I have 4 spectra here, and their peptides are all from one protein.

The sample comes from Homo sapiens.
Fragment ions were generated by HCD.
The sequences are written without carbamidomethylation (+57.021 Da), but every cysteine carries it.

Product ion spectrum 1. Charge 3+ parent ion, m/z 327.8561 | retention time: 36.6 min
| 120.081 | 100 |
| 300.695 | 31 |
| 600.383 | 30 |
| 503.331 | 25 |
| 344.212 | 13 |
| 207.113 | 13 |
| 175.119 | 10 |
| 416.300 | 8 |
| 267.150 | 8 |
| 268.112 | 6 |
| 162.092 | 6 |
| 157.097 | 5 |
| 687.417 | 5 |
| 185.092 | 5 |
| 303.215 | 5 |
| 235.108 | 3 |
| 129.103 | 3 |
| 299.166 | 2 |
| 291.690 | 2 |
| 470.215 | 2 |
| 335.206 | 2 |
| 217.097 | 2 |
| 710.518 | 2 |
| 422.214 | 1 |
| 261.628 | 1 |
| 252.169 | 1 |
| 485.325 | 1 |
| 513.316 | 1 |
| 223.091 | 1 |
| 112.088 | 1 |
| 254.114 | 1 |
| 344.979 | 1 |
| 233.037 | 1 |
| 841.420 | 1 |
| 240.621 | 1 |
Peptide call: FFSPSLKR
Posterior probability: 0.99
Assignments: y1 175.119, y2 303.215, y3 416.300, y4 503.331, y4^2 252.169, y5 600.383, y5^2 300.695, y6 687.417, y6^2 344.212, y4-H2O 485.325, y5-H2O^2 291.690, y6-H2O^2 335.206, a2 267.150, internal-SP-CO 157.097, internal-SP 185.092, internal-FS-CO 207.113, internal-FS-H2O 217.097, internal-FS 235.108, immonium R-NH3 112.088, immonium F 120.081

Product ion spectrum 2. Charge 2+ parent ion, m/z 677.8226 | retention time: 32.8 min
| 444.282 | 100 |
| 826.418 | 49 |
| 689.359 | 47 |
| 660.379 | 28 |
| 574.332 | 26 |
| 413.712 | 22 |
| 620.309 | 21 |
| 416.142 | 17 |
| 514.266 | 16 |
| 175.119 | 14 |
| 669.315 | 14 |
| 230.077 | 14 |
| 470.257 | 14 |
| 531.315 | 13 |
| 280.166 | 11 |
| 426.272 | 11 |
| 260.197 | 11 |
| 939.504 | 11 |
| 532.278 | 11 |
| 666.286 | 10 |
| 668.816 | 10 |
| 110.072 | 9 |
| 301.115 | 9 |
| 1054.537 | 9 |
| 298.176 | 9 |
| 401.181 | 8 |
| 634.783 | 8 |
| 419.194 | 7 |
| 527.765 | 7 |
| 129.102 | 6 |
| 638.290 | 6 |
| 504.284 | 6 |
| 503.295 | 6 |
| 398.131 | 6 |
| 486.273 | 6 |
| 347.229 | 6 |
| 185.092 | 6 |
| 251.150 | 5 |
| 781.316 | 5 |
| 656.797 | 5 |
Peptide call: DGGADLHN[Deamidated]ATNLR
Posterior probability: 0.99
Assignments: y1 175.119, y4 503.295, y5 574.332, y6 689.359, y7 826.418, y7^2 413.712, y8 939.504, y8^2 470.257, y9 1054.537, y9^2 527.765, y12^2 620.309, b3 230.077, b4 301.115, b5 416.142, b7 666.286, b8 781.316, y4-NH3 486.273, b5-H2O 398.131, a7 638.290, parent-H2O^2 668.816, parent-NH3^2 669.315, internal-LH 251.150, immonium H 110.072

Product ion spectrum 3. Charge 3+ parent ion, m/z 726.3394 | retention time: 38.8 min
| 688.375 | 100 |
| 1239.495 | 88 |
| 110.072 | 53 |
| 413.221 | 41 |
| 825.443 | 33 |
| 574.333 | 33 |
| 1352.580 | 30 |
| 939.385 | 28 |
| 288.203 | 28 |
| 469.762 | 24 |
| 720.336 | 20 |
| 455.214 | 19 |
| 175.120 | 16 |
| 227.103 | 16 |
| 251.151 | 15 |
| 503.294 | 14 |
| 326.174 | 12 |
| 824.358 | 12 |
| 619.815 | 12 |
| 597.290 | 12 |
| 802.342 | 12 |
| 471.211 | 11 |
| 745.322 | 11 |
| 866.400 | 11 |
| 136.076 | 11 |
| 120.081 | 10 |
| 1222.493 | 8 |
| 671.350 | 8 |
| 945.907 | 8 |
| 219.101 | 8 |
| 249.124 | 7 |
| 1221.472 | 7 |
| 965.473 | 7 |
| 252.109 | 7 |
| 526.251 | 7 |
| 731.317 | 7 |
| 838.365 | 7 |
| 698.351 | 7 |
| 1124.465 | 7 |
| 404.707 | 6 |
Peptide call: EFFREDDGGADLHNATNLR
Posterior probability: 0.99
Assignments: y1 175.120, y2 288.203, y4 503.294, y5 574.333, y6 688.375, y7^2 413.221, y8^2 469.762, y12^2 619.815, b6 824.358, b7 939.385, b10 1124.465, b11 1239.495, b12 1352.580, b13^2 745.322, b14^2 802.342, y6-NH3 671.350, y7-NH3^2 404.707, b11-H2O 1221.472, a2 249.124, parent-H2O^3 720.336, internal-LH 251.151, internal-HN 252.109, immonium H 110.072, immonium F 120.081

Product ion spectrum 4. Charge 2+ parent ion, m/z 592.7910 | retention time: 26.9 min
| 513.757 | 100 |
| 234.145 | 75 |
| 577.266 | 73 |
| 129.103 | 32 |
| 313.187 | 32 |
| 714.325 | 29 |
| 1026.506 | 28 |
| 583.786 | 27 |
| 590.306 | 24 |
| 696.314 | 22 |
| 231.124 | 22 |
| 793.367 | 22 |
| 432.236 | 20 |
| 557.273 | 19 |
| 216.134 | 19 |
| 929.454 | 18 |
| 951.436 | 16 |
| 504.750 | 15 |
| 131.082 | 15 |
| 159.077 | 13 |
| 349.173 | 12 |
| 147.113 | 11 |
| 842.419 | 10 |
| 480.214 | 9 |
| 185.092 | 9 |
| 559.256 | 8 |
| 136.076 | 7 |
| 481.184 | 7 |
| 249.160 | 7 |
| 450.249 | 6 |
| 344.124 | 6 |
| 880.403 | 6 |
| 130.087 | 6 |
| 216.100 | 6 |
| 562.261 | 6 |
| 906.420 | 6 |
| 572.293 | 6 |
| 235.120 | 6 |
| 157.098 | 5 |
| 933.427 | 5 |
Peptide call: ASPSKHPMDSK
Posterior probability: 0.99
Assignments: y1 147.113, y2 234.145, y3 349.173, y4 480.214, y5 577.266, y6 714.325, y7 842.419, y8 929.454, y9 1026.506, y9^2 513.757, y10^2 557.273, b2 159.077, b9 951.436, y1-H2O 129.103, y1-NH3 130.087, y2-H2O 216.134, y5-H2O 559.256, y6-H2O 696.314, y9-H2O^2 504.750, b6-H2O 590.306, b9-H2O 933.427, a2 131.082, parent-H2O^2 583.786, internal-SP-CO 157.098, internal-SP 185.092, internal-HP 235.120, internal-PSK 313.187, internal-PSKH 450.249, internal-HPMD 481.184

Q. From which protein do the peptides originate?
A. Uncharacterized protein KIAA0930 (KIAA0930, Q6ICG6).

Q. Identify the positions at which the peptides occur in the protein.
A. ASPSKHPMDSK (142-152), FFSPSLKR (302-309), EFFREDDGGADLHNATNLR (330-348), DGGADLHNATNLR (336-348).

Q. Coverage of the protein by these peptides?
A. In residues: 38 of 404, or 9%.